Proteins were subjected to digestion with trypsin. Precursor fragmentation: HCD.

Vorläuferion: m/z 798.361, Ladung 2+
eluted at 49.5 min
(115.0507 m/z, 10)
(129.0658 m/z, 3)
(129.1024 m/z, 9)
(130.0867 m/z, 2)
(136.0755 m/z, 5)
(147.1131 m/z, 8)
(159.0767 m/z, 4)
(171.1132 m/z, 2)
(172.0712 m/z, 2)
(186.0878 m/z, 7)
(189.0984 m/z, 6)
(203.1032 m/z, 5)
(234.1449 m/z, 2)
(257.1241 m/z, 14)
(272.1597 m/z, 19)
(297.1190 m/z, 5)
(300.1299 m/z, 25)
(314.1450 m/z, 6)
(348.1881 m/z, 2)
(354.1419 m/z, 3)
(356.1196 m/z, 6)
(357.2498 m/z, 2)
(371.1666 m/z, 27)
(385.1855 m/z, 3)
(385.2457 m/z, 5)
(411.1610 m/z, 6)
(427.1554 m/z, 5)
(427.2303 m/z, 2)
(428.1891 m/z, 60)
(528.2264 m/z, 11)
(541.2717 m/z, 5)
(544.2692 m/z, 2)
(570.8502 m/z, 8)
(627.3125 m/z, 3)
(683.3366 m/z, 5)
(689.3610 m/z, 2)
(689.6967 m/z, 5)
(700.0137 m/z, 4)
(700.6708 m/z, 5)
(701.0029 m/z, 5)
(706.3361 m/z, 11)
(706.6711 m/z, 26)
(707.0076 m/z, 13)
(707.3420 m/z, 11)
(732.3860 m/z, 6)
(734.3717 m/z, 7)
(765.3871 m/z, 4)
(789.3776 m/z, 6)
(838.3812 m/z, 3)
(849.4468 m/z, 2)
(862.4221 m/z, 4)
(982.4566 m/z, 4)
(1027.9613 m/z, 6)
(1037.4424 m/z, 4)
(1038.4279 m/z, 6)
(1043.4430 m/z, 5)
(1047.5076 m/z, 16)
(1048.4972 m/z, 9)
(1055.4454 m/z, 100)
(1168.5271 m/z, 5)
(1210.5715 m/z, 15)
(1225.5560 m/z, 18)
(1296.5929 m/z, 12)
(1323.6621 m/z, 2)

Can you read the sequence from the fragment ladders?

The 2+ precursor ion, m/z 798.361, has neutral mass 1594.707 Da.

y ladder (C-terminus first), start = water + proton (19.018):
y1 147.1131: +128.0953 = K
y2 234.1449: +87.0318 = S
y3 348.1881: +114.0432 = N
y 683.3366: +335.1485 = an unread stretch
y 1055.4454: +372.1088 = an unread stretch
y 1168.5271: +113.0817 = L/I
y 1225.5560: +57.0289 = G
y 1296.5929: +71.0369 = A
Last y ion to whole peptide (MH+): 299.12 = an unread stretch

b series, N-terminal residue first, counted from a proton (1.007):
b 115.0507: +114.0434 = a gap consistent with N, or G + G
b 172.0712: +57.0205 = G
b 300.1299: +128.0587 = Q
b 371.1666: +71.0367 = A
b 428.1891: +57.0225 = G
b 541.2717: +113.0826 = L/I

Combined: [gap 114.0434]GQAGL[gap 372.1088][gap 335.1485]NSK. These steps give only the mass of each gap. L stands for leucine or isoleucine, which have the same mass.

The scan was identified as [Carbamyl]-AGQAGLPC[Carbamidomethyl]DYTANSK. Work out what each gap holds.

The gap of 114.0434 is [Carbamyl]-A, calculated 114.043.
The gap of 372.1088 is PC[Carbamidomethyl]D, calculated 372.110.
The gap of 335.1485 is YTA, calculated 335.148.
Peptide mass: 1594.705 Da (calculated).

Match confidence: almost certain
Peak annotations: b1 at 115.05, internal AG at 129.07, y1-H2O at 129.10, y1-NH3 at 130.09, Y immonium at 136.08, y1 at 147.11, internal GL at 171.11, b2 at 172.07, internal GQ at 186.09, y2 at 234.14, internal GQA at 257.12, b3 at 300.13, internal GQAG at 314.15, y3 at 348.19, b4-NH3 at 354.14, b4 at 371.17, b5-NH3 at 411.16, b5 at 428.19, y9^2 at 528.23, b6 at 541.27, y6 at 683.34, y9-H2O at 1037.44, y9-NH3 at 1038.43, y9 at 1055.45, y10 at 1168.53, y11 at 1225.56, y12 at 1296.59